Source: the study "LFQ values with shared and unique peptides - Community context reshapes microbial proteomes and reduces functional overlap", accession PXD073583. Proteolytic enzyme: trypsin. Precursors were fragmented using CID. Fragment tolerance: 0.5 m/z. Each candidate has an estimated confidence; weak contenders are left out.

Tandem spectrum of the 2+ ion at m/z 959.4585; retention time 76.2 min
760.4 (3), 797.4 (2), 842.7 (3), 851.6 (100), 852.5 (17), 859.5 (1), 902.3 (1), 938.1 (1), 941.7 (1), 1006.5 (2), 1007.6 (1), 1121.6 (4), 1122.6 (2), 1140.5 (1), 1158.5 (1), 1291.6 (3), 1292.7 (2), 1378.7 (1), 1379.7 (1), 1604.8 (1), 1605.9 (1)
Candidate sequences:
1) DTPPESGIDFVQQLEDK (firm, 99%)
Formula: C83H128N20O32; Calculated mass: 1916.9004 Da; Intensity explained: 82%; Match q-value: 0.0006; Protein match: 2,3-bisphosphoglycerate-independent phosphoglycerate mutase (gpmI, A0A1M5QFC0); Protein's organism: Butyrivibrio fibrisolvens; Order not shown by the fragments: D1-T2, P3-S6, G7-I8, Q12-K17
Assignments: 760.4 [y6] | 859.5 [y7 +V] | 1006.5 [y8 +F] | 1121.6 [y9 +D] | 1291.6 [y11 +GI] | 851.6 [y15++] | 797.4 [b8] | 842.7 [y15-H2O++] | 1140.5 [b11-H2O] | 1007.6 [y8 M+1] | 1122.6 [y9 M+1] | 1292.7 [y11 M+1]